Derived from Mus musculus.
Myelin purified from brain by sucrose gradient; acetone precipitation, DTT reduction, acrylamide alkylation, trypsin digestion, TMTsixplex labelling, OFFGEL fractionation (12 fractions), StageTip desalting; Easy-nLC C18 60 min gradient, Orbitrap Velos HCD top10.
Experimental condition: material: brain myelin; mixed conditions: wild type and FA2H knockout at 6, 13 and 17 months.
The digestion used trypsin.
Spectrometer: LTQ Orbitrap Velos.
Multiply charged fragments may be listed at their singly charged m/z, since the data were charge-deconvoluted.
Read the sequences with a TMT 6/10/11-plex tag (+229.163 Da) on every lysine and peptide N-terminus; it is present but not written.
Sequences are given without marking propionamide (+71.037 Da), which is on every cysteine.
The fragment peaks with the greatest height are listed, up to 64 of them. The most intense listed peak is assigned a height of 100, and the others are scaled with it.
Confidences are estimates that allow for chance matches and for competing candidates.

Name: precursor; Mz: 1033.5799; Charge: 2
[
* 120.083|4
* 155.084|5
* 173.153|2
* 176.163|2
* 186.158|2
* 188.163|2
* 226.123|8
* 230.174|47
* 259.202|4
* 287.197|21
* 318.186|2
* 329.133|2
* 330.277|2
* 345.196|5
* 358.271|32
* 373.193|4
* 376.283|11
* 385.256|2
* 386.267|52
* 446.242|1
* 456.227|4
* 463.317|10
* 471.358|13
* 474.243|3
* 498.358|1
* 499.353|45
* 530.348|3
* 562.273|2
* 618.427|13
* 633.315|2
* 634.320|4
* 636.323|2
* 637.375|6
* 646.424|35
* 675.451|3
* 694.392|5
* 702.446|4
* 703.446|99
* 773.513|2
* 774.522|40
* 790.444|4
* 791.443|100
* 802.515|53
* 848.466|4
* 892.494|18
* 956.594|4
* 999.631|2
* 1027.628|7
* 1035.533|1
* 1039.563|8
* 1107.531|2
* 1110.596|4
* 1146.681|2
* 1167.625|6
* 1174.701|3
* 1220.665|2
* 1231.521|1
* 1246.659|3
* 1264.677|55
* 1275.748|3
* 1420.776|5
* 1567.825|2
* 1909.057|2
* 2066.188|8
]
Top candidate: GVLFGVPGAFTPGCSK
Match confidence: firm
Alternative assignments: n/a
PTMs: only the fixed ones | Molecular formula: C90[13C]8H154N20[15N]2O24S | Calculated monoisotopic mass: 2065.1436 Da | Intensity explained: 92% | Organism: Mus musculus | Neutral mass: 2065.145 Da
Marked peaks:
[
* 120.083|4 (Imm-F)
* 155.084|5 (internal PG)
* 173.153|2 (?)
* 176.163|2 (?)
* 186.158|2 (?)
* 188.163|2 (?)
* 226.123|8 (internal PGA)
* 230.174|47 (intact tag)
* 259.202|4 (a1)
* 287.197|21 (b1)
* 318.186|2 (internal LFG)
* 329.133|2 (internal PGC)
* 330.277|2 (?)
* 345.196|5 (?)
* 358.271|32 (a2)
* 373.193|4 (internal PGAF)
* 376.283|11 (y1)
* 385.256|2 (?)
* 386.267|52 (b2)
* 446.242|1 (?)
* 456.227|4 (?)
* 463.317|10 (y2)
* 471.358|13 (a3)
* 474.243|3 (internal PGAFT)
* 498.358|1 (?)
* 499.353|45 (b3)
* 530.348|3 (?)
* 562.273|2 (?)
* 618.427|13 (a4)
* 633.315|2 (?)
* 634.320|4 (?)
* 636.323|2 (?)
* 637.375|6 (?)
* 646.424|35 (b4)
* 675.451|3 (a5)
* 694.392|5 (y4)
* 702.446|4 (?)
* 703.446|99 (b5)
* 773.513|2 (?)
* 774.522|40 (a6)
* 790.444|4 (?)
* 791.443|100 (y5)
* 802.515|53 (b6)
* 848.466|4 (?)
* 892.494|18 (y6)
* 956.594|4 (b8)
* 999.631|2 (a9)
* 1027.628|7 (b9)
* 1035.533|1 (?)
* 1039.563|8 (y7)
* 1107.531|2 (?)
* 1110.596|4 (y8)
* 1146.681|2 (?)
* 1167.625|6 (y9)
* 1174.701|3 (b10)
* 1220.665|2 (?)
* 1231.521|1 (?)
* 1246.659|3 (y10-H2O)
* 1264.677|55 (y10)
* 1275.748|3 (b11)
* 1420.776|5 (y12)
* 1567.825|2 (?)
* 1909.057|2 (?)
* 2066.188|8 (precursor)
]